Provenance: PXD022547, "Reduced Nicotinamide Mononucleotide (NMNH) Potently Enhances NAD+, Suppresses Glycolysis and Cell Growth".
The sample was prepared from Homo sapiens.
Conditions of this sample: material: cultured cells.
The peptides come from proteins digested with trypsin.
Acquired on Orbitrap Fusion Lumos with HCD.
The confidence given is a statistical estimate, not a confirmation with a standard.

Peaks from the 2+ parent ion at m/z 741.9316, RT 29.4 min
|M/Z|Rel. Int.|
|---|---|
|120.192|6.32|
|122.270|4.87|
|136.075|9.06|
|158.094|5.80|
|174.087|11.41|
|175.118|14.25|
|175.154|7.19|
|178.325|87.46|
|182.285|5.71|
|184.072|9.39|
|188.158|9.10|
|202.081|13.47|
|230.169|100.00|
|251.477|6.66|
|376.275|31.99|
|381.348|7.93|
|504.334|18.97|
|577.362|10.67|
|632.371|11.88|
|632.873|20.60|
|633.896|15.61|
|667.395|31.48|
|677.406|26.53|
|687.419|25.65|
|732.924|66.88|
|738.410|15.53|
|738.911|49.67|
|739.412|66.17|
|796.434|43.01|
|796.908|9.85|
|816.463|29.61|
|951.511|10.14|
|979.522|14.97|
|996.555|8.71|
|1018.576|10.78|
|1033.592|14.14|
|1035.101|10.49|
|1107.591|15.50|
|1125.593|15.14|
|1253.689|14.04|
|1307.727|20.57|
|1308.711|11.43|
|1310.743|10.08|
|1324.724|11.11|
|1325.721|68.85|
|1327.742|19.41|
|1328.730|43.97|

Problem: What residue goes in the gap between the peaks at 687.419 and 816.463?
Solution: It works out to 129.044, which fits glutamate (E) (residue mass 129.043).

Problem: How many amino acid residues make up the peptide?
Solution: It has 8 residues.

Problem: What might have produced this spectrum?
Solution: ESLK[TMT6plex]EYQK[TMT6plex] - confident, 99%

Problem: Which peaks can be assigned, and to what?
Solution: 136.075 is imm(Y), 230.169 is intact tag, 376.275 is y1, 504.334 is y2, 577.362 is y5++, 633.896 is y6++, 667.395 is y3, 677.406 is y7++, 687.419 is b4, 732.924 is precursor-H2O++, 796.434 is y4, 816.463 is b5, 979.522 is b6, 1107.591 is b7

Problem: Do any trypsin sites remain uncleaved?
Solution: Yes: after K4 (1 in all).

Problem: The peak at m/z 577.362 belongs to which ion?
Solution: m/z 577.362 is due to y5++, that is, the last 5 residues (KEYQK), charge 2+.

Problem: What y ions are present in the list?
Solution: y1, y2, y3, y4, y5, y6 and y7.